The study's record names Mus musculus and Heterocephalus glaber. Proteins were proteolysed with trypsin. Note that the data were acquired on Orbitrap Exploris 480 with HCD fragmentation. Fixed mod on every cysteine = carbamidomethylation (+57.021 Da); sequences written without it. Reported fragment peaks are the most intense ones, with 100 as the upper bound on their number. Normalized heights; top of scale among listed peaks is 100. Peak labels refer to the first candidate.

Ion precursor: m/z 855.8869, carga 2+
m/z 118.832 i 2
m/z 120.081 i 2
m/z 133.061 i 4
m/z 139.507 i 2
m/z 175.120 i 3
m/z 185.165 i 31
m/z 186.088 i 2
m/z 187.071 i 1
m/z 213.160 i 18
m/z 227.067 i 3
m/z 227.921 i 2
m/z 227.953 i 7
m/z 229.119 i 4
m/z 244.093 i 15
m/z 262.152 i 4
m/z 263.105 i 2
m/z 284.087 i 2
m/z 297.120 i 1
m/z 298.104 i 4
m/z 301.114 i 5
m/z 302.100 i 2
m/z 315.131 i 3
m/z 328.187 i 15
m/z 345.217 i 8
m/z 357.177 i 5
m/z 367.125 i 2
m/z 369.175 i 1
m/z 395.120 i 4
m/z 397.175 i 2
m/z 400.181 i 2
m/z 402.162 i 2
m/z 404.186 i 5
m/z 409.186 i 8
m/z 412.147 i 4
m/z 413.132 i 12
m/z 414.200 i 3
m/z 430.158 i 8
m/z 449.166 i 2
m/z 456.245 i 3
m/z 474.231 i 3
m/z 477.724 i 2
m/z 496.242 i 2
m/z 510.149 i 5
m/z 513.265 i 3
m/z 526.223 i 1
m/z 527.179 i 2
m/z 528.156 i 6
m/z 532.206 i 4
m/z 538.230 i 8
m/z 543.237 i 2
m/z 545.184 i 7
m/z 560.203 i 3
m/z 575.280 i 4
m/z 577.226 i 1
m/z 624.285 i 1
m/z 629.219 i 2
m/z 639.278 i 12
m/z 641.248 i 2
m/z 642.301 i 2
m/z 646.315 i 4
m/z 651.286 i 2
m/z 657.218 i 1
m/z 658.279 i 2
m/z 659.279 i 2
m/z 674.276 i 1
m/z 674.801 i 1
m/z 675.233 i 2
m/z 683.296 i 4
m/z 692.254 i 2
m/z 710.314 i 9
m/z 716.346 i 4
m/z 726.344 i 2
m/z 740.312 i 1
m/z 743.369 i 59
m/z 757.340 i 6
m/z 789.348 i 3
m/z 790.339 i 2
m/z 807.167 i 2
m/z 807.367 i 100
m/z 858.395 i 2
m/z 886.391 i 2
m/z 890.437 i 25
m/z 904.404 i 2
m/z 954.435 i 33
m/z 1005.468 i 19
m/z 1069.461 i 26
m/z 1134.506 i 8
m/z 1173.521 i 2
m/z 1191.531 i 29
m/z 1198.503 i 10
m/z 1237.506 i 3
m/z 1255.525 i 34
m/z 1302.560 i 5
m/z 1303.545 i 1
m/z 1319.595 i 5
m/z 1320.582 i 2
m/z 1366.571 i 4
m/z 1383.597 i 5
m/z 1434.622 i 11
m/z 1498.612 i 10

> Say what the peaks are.
120.081 imm(F), 175.120 y1, 185.165 a2, 186.088 QG internal, 187.071 GE internal, 213.160 b2, 229.119 LD internal, 244.093 DQ internal, 262.152 y2, 263.105 DF internal, 284.087 GED-H2O internal, 297.120 QGE-H2O internal, 301.114 DQG internal, 302.100 GED internal, 315.131 QGE internal, 328.187 b3, 357.177 LDQ internal, 404.186 y7^2, 409.186 y3, 414.200 LDQG internal, 430.158 DQGE internal, 449.166 GEDF internal, 456.245 b4, 474.231 y4-CH4SO, 477.724 y8^2, 496.242 b5-NH3, 513.265 b5, 538.230 y4, 575.280 y5-CH4SO, 639.278 y5, 646.315 y6-CH4SO, 683.296 y12-H2O^2, 710.314 y6, 740.312 b7-NH3, 743.369 y7-CH4SO, 757.340 b7, 789.348 y7-H2O, 790.339 y7-NH3, 807.367 y7, 886.391 b8-H2O, 890.437 y8-CH4SO, 904.404 b8, 954.435 y8, 1005.468 y9-CH4SO, 1069.461 y9, 1134.506 y10-CH4SO, 1191.531 y11-CH4SO, 1198.503 y10, 1237.506 y11-H2O, 1255.525 y11, 1498.612 y13

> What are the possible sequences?
1. VLDQGEDFPATEM[Oxidation]SR, probability 0.99